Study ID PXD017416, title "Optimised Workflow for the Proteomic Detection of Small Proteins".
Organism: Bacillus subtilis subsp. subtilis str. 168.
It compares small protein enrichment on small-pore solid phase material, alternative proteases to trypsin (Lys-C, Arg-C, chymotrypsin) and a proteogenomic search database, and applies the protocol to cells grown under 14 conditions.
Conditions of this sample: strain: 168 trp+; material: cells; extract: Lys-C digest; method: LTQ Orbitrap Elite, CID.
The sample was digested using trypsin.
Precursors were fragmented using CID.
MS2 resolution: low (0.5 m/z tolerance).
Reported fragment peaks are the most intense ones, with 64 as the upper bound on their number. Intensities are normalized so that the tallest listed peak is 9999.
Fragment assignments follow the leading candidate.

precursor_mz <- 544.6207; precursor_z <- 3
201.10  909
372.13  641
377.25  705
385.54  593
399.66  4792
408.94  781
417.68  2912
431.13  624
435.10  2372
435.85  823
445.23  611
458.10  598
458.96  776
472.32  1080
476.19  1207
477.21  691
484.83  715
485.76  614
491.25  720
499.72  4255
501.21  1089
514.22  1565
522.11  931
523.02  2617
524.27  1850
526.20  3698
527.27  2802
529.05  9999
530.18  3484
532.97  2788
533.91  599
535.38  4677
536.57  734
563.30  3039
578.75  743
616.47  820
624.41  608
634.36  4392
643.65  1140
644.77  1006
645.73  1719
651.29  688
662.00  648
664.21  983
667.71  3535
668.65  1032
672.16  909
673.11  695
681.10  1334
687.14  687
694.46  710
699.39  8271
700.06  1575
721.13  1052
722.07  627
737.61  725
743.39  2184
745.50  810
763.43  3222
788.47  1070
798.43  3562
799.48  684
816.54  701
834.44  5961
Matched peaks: 476.19 y4, 563.30 y5, 634.36 y6, 763.43 y7, 834.44 y8, 417.68 y8(2+), 616.47 y12(2+), 737.61 y14(2+), 514.22 b4, 699.39 b6, 798.43 b7, 399.66 b7(2+), 499.72 b9(2+), 535.38 b10(2+), 578.75 b11(2+), 643.65 b12(2+), 700.06 b13(2+), 743.39 b14(2+), 526.20 b10-18(2+), 799.48 b7 isotope
Potential peptides: {"[+57.0215]-TELINAVAEASELSK": 0.70, "something unlisted": 0.30}